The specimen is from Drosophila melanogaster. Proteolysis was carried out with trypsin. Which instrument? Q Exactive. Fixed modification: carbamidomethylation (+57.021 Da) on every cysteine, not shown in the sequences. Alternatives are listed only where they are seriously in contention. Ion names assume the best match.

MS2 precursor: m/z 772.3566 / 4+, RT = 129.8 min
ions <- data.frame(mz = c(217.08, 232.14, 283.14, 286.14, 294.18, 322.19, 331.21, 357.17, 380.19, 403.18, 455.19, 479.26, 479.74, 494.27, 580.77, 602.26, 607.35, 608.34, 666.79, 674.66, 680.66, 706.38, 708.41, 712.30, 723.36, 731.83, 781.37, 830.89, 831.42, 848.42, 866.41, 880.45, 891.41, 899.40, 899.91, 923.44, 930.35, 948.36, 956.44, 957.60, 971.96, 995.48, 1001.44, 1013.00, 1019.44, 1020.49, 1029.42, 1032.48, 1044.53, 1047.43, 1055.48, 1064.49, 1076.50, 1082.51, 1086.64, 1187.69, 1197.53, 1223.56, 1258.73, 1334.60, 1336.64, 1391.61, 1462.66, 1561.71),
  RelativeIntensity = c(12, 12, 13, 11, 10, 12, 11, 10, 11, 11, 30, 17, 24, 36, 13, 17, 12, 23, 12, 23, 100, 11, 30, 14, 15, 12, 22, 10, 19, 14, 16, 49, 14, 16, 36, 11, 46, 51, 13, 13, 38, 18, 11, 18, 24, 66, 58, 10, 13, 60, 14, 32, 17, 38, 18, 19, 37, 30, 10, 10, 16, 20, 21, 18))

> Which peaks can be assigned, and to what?
680.66,y(20)^3
1020.49,y(20)^2
1047.43,b(9)
1029.42,b(9)-H2O
948.36,b(8)
880.45,y(8)
930.35,b(8)-H2O
971.96,y(19)^2
1082.51,y(10)
1197.53,y(11)
494.27,y(4)
1064.49,y(10)-H2O
708.41,y(6)
455.19,b(3)
1019.44,a(9)
781.37,y(15)^2
1462.66,y(14)
1391.61,y(13)
995.48,y(9)
1561.71,y(15)
602.26,b(4)
479.26,internal PPNAV
866.41,y(17)^2
283.14,internal PNA
217.08,internal DT
232.14,y(2)
607.35,y(5)
731.83,y(14)^2
331.21,y(3)
380.19,internal PPNA
923.44,y(18)^2
830.89,y(16)^2
294.18,internal VPP
1334.60,y(12)

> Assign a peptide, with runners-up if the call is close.
#1 WMHFSN[+0.9840]GSVPPNAVVAGHDSDGDTIYVGR, 95%

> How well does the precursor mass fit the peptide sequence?
Theoretical m/z 772.3570; mass error -0.5 ppm.

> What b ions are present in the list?
b3, b4, b8 and b9.

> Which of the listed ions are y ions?
y2, y3, y4, y5, y6, y8, y9, y10, y11, y12, y13, y14, y15, y16, y17, y18, y19 and y20.